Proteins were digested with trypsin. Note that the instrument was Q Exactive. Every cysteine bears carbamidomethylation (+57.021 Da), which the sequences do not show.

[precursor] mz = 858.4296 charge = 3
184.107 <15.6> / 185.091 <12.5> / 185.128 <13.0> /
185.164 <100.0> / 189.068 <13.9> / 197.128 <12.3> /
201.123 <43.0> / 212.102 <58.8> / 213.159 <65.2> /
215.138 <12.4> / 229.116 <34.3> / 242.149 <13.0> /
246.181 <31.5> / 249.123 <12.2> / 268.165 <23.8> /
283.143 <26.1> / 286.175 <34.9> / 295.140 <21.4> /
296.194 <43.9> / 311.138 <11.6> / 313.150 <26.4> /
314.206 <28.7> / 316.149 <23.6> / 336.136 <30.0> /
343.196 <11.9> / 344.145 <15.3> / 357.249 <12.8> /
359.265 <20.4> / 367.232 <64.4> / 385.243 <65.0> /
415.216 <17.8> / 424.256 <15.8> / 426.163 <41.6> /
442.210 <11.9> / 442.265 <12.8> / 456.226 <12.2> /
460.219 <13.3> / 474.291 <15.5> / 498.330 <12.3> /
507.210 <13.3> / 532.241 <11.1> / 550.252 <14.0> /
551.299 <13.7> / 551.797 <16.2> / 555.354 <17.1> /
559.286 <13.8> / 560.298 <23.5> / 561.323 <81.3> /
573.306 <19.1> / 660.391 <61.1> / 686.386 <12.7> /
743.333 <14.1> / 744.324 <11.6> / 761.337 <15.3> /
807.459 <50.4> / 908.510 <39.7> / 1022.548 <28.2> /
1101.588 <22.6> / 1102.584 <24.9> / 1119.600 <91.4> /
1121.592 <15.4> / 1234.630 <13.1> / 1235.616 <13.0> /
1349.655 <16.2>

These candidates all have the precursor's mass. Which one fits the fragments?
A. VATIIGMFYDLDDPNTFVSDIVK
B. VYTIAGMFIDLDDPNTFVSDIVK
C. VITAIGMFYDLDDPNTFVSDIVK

C, i.e. VITAIGMFYDLDDPNTFVSDIVK. The number of matched b and y ions is 16 for A, 12 for B and 18 for C.

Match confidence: 99%
Peak annotations: 185.164 is a2, 1119.600 is y10, 561.323 is y5, 213.159 is b2, 385.243 is b4, 367.232 is b4-H2O, 660.391 is y6, 212.102 is PN internal, 807.459 is y7, 296.194 is b3-H2O, 201.123 is DL-CO internal, 426.163 is FYD internal, 908.510 is y8, 286.175 is ITA internal, 229.116 is DL internal, 246.181 is y2, 336.136 is GMF internal, 314.206 is b3, 1022.548 is y9, 313.150 is PNT internal, 283.143 is FY-CO internal, 1102.584 is y10-NH3, 268.165 is ITA-H2O internal, 316.149 is SDI internal, 560.298 is y10++, 1101.588 is y10-H2O, 295.140 is PNT-H2O internal, 359.265 is y3, 415.216 is VSDI internal, 555.354 is b6, 1349.655 is y12, 551.797 is y10-H2O++ iso1, 184.107 is PN-CO internal, 474.291 is y4, 344.145 is DLD internal, 189.068 is GM internal, 559.286 is PNTFV internal, 551.299 is y10-H2O++, 460.219 is PNTF internal, 507.210 is YDLD internal, 1234.630 is y11, 185.128 is AI internal, 242.149 is AIG internal, 357.249 is a4, 686.386 is b7, 215.138 is IT internal, 197.128 is IT-H2O internal, 498.330 is b5, 249.123 is TF internal, 343.196 is TAIG internal, 311.138 is FY internal